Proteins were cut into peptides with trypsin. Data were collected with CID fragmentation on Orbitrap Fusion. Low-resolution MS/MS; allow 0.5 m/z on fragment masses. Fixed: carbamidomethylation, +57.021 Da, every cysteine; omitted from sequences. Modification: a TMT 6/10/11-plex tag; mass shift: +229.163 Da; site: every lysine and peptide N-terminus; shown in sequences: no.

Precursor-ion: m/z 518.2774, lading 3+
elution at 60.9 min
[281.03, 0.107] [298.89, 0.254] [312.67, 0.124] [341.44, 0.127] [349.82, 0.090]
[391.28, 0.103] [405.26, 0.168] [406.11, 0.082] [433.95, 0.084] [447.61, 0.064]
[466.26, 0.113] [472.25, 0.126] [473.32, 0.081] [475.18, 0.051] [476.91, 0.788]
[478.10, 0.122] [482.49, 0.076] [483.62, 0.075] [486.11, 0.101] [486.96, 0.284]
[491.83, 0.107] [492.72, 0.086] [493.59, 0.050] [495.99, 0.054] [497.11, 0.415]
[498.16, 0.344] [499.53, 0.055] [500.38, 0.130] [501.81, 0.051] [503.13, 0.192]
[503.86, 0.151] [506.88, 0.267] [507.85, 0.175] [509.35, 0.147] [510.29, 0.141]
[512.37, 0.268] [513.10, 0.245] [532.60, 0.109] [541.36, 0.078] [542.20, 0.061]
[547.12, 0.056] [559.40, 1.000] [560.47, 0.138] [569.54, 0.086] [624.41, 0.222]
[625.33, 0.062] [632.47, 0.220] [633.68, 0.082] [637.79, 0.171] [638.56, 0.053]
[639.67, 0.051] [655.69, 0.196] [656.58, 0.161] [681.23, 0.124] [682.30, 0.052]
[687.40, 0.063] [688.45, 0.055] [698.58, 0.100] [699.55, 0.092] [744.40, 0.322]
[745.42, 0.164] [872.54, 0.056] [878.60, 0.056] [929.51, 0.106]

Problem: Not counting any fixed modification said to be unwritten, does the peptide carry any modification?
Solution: No modification to report.

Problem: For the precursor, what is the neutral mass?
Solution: It comes to 1551.810 Da, via (m/z − 1.00728) × 3.

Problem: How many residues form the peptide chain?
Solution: The peptide has 12 residues.

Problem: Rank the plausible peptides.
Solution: AWHGQGQSPSIR
Confidence in the match: near certain, 99%

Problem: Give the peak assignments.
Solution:
b3++ 312.67
b4++ 341.44
b5++ 405.26
b6++ 433.95
y4+ 472.25
prec-H2O+++ 512.37
y5+ 559.40
y5+ isotope 560.47
b3+ 624.41
b3+ isotope 625.33
y6+ 687.40
y7+ 744.40
y7+ isotope 745.42
y8+ 872.54
y9+ 929.51

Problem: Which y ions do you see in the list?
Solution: y4, y5, y6, y7, y8 and y9.

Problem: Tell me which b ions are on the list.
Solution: b3, b4, b5 and b6.